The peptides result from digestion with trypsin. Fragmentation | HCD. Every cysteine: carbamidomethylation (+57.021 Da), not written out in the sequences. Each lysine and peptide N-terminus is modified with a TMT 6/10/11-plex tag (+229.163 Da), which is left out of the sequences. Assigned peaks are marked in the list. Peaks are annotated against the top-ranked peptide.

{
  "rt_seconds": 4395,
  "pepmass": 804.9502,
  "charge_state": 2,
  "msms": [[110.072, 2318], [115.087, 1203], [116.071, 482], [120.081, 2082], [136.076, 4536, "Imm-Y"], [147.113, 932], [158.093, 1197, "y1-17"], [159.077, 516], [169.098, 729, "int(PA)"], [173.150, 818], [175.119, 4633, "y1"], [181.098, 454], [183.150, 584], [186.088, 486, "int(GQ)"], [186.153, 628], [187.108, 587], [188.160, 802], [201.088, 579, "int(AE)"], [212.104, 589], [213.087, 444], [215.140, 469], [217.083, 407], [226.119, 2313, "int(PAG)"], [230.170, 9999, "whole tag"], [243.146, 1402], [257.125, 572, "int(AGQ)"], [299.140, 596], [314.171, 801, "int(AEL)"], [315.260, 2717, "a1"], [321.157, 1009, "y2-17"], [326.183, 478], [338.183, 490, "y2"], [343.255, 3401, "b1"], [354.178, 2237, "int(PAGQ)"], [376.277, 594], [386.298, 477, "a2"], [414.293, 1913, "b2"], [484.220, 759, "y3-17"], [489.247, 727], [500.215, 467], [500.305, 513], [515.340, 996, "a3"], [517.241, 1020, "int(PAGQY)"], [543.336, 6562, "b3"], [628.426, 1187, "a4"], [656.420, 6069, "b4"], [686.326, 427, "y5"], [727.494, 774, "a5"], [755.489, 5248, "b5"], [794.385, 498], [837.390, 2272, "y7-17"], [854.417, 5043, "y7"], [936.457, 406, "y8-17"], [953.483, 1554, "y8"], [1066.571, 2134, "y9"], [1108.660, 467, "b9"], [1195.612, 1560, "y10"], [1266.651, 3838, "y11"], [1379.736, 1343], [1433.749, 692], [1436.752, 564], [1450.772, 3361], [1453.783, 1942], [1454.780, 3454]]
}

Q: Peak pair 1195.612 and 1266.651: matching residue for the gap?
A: The residue matching the gap of 71.039 is alanine (A), residue mass 71.037.

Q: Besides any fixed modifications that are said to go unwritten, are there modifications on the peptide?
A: None to report.

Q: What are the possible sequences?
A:
- LAELVPAGQYYR (0.99)

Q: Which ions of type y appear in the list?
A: y1, y2, y5, y7, y8, y9, y10 and y11.

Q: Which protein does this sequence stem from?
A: Translin (trsn, Q7JVK6), residues 76 to 87.